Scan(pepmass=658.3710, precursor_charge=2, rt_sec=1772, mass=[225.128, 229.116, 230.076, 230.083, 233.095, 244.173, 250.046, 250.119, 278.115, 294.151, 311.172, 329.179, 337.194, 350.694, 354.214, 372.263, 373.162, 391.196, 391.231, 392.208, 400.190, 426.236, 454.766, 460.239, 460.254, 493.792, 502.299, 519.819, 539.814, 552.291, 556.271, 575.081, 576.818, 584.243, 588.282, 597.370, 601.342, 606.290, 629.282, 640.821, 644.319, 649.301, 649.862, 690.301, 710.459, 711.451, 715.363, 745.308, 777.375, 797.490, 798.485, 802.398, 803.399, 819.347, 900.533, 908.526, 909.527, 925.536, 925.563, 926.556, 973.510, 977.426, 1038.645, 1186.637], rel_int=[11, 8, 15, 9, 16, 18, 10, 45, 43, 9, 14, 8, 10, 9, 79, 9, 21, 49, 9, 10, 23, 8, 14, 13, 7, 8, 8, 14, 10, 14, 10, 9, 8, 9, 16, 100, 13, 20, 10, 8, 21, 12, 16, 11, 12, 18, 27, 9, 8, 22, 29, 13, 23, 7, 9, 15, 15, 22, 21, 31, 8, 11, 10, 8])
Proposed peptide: NYLQSLPQKPK (almost certain)
Modified residues: none
Calculated mass: 1314.7296 Da
Neutral mass: 1314.727 Da
Identified fragments:
a2: 250.12
b2: 278.12
int(PQK): 354.21
y3: 372.26
b3: 391.20
int(QSLP): 426.24
y8-NH3(2+): 454.77
y9(2+): 519.82
b5-H2O: 588.28
y5: 597.37
y10(2+): 601.34
b5: 606.29
precursor-NH3(2+): 649.86
y6: 710.46
y7: 797.49
y8-NH3: 908.53
y8-NH3 iso1: 909.53
y8: 925.54
y9: 1038.65

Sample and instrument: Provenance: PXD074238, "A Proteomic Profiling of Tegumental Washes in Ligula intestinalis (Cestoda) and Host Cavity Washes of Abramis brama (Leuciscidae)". Recorded for this sample: extract: PBS wash with protease inhibitors. Digested with trypsin. Instrument for these spectra: timsTOF Pro.